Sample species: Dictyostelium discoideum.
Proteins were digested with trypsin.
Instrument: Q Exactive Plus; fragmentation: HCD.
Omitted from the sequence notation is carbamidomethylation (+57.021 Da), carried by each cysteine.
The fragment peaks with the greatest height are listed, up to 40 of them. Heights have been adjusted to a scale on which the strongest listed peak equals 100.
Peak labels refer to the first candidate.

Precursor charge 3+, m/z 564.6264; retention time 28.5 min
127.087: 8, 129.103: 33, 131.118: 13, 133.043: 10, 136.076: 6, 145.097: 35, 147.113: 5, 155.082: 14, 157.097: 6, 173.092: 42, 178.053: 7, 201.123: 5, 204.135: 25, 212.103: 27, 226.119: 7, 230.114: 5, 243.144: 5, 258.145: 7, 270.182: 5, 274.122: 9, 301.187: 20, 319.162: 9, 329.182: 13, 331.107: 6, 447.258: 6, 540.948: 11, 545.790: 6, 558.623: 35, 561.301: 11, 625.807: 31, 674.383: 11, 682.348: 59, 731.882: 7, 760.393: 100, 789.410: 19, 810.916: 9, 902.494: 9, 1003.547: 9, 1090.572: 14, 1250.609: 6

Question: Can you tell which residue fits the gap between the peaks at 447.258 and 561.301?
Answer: Peak-to-peak difference 114.043; matches asparagine (N), residue mass 114.043.

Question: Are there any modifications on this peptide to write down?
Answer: None.

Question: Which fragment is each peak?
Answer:
147.113	y1
204.135	y2
319.162	y3
447.258	y4
561.301	y5
674.383	y6
789.410	y7
902.494	y8
1003.547	y9
1090.572	y10
545.790	y10++
1250.609	y11
625.807	y11++
682.348	y12++
731.882	y13++
760.393	y14++
810.916	y15++
540.948	y15+++
173.092	b2
230.114	b3
329.182	b4
129.103	y1-H2O
155.082	b2-H2O
212.103	b3-H2O
145.097	a2
301.187	a4
558.623	p-H2O+++
157.097	GV internal
243.144	NK internal
258.145	TGV internal
270.182	GVL internal
274.122	LC internal
133.043	immonium C(cam)

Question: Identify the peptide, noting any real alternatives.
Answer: ATGVLCSTIDINKDGK
How sure: secure, 99%